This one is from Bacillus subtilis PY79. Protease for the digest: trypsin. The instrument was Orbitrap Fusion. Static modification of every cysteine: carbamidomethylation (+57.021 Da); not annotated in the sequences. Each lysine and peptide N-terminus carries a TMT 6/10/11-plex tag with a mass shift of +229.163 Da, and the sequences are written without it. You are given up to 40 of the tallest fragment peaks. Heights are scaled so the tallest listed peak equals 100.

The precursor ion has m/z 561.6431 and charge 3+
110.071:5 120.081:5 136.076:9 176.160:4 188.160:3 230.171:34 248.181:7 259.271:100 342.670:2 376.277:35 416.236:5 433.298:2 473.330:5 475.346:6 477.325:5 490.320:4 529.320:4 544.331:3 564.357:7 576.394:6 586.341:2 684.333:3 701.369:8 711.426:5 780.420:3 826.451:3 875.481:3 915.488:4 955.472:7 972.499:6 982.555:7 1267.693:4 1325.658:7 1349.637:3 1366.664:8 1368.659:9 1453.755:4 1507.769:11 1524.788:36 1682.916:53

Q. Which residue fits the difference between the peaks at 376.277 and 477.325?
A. Peak-to-peak difference 101.048; matches threonine (T), residue mass 101.048.

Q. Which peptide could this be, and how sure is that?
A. GELGDRDFSTK
Est. probability: 99%

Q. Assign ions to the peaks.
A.
| m/z | ion |
|---|---|
| 376.277 | y1+ |
| 477.325 | y2+ |
| 564.357 | y3+ |
| 711.426 | y4+ |
| 826.451 | y5+ |
| 982.555 | y6+ |
| 1267.693 | y9+ |
| 416.236 | b2+ |
| 529.320 | b3+ |
| 586.341 | b4+ |
| 701.369 | b5+ |
| 972.499 | b7+ |
| 955.472 | b7-NH3+ |
| 1682.916 | prec+ |
| 120.081 | imm F |
| 230.171 | cleaved tag |